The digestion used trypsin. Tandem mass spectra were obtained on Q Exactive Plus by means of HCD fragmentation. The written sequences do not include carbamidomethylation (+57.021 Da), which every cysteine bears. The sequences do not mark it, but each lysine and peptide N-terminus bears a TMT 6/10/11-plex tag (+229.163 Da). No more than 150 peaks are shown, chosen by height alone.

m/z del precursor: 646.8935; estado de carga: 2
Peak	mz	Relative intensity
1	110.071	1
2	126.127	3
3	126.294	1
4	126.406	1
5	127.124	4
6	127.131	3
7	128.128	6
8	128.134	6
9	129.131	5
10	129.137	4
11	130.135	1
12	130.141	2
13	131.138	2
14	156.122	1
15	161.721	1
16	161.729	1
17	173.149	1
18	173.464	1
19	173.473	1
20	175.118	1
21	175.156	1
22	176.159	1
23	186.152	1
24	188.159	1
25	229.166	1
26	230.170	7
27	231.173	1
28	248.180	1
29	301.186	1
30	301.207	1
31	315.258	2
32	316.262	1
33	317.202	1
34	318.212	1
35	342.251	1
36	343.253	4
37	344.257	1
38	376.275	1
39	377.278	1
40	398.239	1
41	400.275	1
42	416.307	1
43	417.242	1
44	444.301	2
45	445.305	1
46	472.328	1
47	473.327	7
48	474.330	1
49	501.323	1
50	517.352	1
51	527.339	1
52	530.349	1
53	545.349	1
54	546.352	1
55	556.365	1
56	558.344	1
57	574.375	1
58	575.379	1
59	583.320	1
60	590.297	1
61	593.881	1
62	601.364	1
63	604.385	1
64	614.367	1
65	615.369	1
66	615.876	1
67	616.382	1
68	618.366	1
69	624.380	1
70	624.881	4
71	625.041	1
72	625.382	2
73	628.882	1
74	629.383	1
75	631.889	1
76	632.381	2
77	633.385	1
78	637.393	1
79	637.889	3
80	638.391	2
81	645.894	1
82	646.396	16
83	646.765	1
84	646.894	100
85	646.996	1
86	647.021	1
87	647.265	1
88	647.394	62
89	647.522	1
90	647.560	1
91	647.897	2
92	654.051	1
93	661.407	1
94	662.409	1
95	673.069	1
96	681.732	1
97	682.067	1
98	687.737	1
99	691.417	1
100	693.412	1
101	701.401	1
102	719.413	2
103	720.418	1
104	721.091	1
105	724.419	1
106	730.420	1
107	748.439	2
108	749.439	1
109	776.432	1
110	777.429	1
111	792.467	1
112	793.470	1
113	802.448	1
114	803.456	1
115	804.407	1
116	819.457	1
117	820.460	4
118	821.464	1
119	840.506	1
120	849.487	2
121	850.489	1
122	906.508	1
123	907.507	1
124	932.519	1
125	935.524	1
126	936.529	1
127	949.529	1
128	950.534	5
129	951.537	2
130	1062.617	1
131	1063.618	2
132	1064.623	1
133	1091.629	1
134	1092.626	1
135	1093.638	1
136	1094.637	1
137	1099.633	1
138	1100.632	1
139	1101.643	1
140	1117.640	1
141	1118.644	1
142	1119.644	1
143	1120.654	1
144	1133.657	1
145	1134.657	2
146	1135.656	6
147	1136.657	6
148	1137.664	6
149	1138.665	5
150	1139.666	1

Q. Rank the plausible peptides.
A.
1. LTTSSTPK (near certain, 99%)

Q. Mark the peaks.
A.
  376.275 y1
  473.327 y2
  574.375 y3
  661.407 y4
  748.439 y5
  849.487 y6
  950.534 y7
  343.253 b1
  444.301 b2
  545.349 b3
  632.381 b4
  719.413 b5
  820.460 b6
  556.365 y3-H2O
  932.519 y7-H2O
  527.339 b3-H2O
  614.367 b4-H2O
  701.401 b5-H2O
  802.448 b6-H2O
  315.258 a1
  416.307 a2
  517.352 a3
  604.385 a4
  691.417 a5
  792.467 a6
  637.889 prec-H2O^2
  646.894 prec^2
  230.170 whole tag
  126.127 tag reporter
  127.124 tag reporter
  127.131 tag reporter
  128.128 tag reporter
  128.134 tag reporter
  129.131 tag reporter
  129.137 tag reporter
  130.135 tag reporter
  130.141 tag reporter
  131.138 tag reporter
  231.173 whole tag 13C
  316.262 a1 13C
  344.257 b1 13C
  377.278 y1 13C
  445.305 b2 13C
  474.330 y2 13C
  546.352 b3 13C
  575.379 y3 13C
  633.385 b4 13C
  638.391 prec-H2O^2 13C
  662.409 y4 13C
  720.418 b5 13C
  749.439 y5 13C
  793.470 a6 13C
  803.456 b6-H2O 13C
  821.464 b6 13C
  850.489 y6 13C
  951.537 y7 13C

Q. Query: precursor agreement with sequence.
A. The theoretical m/z is 646.8949, which gives an error of -2.2 ppm.

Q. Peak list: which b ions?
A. b1, b2, b3, b4, b5 and b6.

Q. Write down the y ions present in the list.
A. y1, y2, y3, y4, y5, y6 and y7.